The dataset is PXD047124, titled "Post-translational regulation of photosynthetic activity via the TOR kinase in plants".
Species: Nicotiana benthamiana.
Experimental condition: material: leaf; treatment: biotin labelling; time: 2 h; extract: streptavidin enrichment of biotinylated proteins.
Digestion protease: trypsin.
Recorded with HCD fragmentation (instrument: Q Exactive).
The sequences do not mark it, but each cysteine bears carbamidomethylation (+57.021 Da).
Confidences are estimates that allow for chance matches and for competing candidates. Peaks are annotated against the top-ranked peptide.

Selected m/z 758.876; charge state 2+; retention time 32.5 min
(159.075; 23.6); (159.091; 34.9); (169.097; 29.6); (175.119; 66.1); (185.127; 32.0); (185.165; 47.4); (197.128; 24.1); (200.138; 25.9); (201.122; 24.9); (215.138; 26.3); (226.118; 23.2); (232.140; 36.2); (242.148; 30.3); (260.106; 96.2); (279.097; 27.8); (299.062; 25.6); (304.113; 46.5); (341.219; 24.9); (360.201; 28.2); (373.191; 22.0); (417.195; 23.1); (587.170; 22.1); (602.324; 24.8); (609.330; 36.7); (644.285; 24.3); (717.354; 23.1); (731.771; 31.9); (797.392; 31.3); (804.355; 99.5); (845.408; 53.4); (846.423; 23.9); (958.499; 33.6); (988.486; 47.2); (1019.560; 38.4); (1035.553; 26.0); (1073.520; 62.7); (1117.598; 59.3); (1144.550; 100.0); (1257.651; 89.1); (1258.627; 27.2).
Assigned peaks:
* 175.119 = y1
* 360.201 = y3
* 602.324 = y5
* 717.354 = y6
* 845.408 = y7
* 958.499 = y8
* 1073.520 = y9
* 1144.550 = y10
* 1257.651 = y11
* 260.106 = b2
* 373.191 = b3
Peptide call: VCIADIQDELGQR
Confidence in the match: 0.99
Competing matches: -
PTMs: only the fixed ones
Molecular formula: C62H105N19O23S
Calculated monoisotopic mass: 1515.7351 Da
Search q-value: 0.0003
Neutral mass: 1515.737 Da
Order taken from the database: V1-C2, E9-L10, G11-Q12